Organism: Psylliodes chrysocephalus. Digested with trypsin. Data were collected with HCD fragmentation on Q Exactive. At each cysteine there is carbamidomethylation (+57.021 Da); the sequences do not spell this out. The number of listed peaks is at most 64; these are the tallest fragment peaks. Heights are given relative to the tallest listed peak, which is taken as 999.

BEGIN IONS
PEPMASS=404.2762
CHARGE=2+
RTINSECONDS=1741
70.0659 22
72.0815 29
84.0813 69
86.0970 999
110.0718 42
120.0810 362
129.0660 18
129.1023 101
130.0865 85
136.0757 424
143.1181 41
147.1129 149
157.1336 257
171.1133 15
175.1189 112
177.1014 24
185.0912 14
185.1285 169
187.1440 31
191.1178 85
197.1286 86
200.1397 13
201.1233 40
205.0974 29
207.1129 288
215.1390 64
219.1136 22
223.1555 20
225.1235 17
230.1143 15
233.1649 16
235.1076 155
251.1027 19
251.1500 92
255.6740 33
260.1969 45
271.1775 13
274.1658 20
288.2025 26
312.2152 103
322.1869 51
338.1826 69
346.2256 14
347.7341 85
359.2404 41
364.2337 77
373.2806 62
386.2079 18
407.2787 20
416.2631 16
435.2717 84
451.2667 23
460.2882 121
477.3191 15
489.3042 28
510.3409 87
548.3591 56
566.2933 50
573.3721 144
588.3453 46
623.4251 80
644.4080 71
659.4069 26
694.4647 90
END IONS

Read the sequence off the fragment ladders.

The precursor at m/z 404.2762 with charge 2+ has a neutral mass of 806.538 Da.

Starting from water plus a proton (19.018), the y series reads from the C-terminus:
y1 147.1129: +128.0951 = K
y2 260.1969: +113.0840 = L/I
y3 373.2806: +113.0837 = L/I
y4 510.3409: +137.0603 = H
y5 623.4251: +113.0842 = L/I
y6 694.4647: +71.0396 = A
From the final y ion to the full peptide (MH+): 113.08 = L/I

b ions, from the N-terminus, starting at a proton (1.007):
b2 185.1285: +184.1212 = possibly A + L/I
b4 435.2717: +250.1432 = possibly H + L/I
b5 548.3591: +113.0874 = L/I
From the end of the b ladder to the whole peptide (MH+, less water): 241.18 = possibly K + L/I

LAIHLLK, calculated mass 806.538 Da, is the peptide that was matched. The mass differences alone cannot distinguish L from I.

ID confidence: very high
What each peak is: y1 +K (147.1129), y2 +L (260.1969), y3 +L (373.2806), y4 +H (510.3409), y4++ (255.6740), y5 +I (623.4251), y5++ (312.2152), y6 +A (694.4647), y6++ (347.7341), b2 +LA (185.1285), b4 +IH (435.2717), b5 +L (548.3591), y1-H2O (129.1023), y1-NH3 (130.0865), a2 (157.1336), a4 (407.2787), internal-IH-CO (223.1555), internal-IH (251.1500), internal-AIH (322.1869), internal-IHL (364.2337), internal-IHLL (477.3191), imm(K-NH3) (84.0813), imm(L/I) (86.0970), imm(H) (110.0718)